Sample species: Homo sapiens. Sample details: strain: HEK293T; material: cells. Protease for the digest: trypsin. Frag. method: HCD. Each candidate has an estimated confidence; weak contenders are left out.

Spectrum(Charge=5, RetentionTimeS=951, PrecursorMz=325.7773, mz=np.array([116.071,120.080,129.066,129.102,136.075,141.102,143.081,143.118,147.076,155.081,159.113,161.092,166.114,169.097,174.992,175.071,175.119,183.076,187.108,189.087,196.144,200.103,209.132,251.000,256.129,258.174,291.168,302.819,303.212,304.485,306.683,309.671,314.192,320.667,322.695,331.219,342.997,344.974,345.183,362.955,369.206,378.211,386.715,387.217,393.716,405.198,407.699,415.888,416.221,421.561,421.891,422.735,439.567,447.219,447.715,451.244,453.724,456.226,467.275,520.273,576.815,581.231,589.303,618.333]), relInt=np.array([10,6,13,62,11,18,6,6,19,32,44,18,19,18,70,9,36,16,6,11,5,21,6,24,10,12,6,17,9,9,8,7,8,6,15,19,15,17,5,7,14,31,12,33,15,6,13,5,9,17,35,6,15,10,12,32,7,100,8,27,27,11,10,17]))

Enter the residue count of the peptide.
15 residues.

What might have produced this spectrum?
SSVAQIKPSSGHDRR (99%)

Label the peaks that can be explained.
* 147.08 = a2
* 166.11 = y2^2
* 175.07 = b2
* 175.12 = y1
* 256.13 = b3-H2O
* 304.49 = y8^3
* 314.19 = y2-NH3
* 320.67 = y5^2
* 331.22 = y2
* 407.70 = y7^2
* 447.22 = y8-H2O^2
* 447.72 = y8-NH3^2
* 451.24 = y12^3
* 456.23 = y8^2
* 520.27 = y9^2
* 576.82 = y10^2
* 581.23 = internal PSSGHD

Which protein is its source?
Pre-mRNA-splicing factor CWC22 homolog (CWC22, Q9HCG8), residues 3 to 17.